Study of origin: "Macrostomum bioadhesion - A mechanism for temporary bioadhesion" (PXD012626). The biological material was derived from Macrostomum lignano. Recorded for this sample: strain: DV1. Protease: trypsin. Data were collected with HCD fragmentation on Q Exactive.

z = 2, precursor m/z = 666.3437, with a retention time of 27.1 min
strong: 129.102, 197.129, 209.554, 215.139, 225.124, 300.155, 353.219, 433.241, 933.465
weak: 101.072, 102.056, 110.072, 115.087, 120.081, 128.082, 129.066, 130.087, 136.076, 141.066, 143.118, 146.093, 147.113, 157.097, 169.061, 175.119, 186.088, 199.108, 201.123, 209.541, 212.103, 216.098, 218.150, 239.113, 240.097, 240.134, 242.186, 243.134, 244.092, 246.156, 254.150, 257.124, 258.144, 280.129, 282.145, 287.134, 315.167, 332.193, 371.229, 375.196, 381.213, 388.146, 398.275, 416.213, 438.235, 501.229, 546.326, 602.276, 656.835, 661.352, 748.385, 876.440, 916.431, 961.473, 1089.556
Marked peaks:
y1+: 147.113
y2+: 218.150
y3+: 332.193
y4+: 433.241
y5+: 546.326
y6+: 661.352
y7+: 748.385
y8+: 876.440
y9+: 933.465
y11+: 1089.556
b2+: 243.134
b3+: 300.155
y1-H2O+: 129.102
y1-NH3+: 130.087
y2-NH3+: 201.123
y3-NH3+: 315.167
y4-NH3+: 416.213
y9-NH3+: 916.431
b2-H2O+: 225.124
b3-H2O+: 282.145
b4-H2O+: 381.213
b5-H2O+: 438.235
a1+: 102.056
a2+: 215.139
int(GV): 157.097
int(GQ): 186.088
int(QS): 216.098
int(TNA): 287.134
int(GQSD): 388.146
imm. Q: 101.072
Peptide: ELGVGQSDITNAK 0.99
PTMs: none; Theoretical neutral mass: 1330.6729 Da; Share of listed intensity explained: 68%; Bonds covered: 11 of 12; Observed mass: 1330.673 Da; Order not fixed by the main ion series: E1-L2